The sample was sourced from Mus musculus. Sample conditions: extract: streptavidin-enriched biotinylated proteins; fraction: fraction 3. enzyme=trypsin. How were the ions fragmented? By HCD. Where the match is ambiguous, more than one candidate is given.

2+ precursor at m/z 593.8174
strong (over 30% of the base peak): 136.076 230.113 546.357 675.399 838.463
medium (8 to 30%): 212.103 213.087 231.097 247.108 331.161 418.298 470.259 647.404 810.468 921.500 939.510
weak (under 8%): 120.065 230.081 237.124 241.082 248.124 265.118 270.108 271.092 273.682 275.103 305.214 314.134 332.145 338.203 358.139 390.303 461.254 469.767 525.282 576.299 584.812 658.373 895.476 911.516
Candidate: [TMTpro]-LQEYTQT, probability 99%
Modifications: a TMTpro tag on the N-terminus | Chemical formula: C46[13C]7H84N10[15N]2O18 | Calculated monoisotopic mass: 1185.6202 Da | Error: +0.0 ppm | Matched intensity: 81% | Bond coverage: 6 of 6 | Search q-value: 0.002 | Source protein: Calretinin (Calb2, Q08331) | Neutral mass: 1185.620 Da | Cleavage: one end was not made by the enzyme
Annotated peaks: y(1) (120.07) | imm. Y (136.08) | y(2)-H2O (230.11) | y(2)-NH3 (231.10) | YT-CO internal (237.12) | YT-H2O internal (247.11) | y(2) (248.12) | YT internal (265.12) | tag ion (305.21) | y(3)-H2O (331.16) | y(3)-NH3 (332.15) | a(1) (390.30) | b(1) (418.30) | b(2) (546.36) | precursor-H2O++ (584.81) | a(3) (647.40) | b(3)-NH3 (658.37) | b(3) (675.40) | a(4) (810.47) | b(4) (838.46) | a(5) (911.52) | b(5)-H2O (921.50) | b(5) (939.51)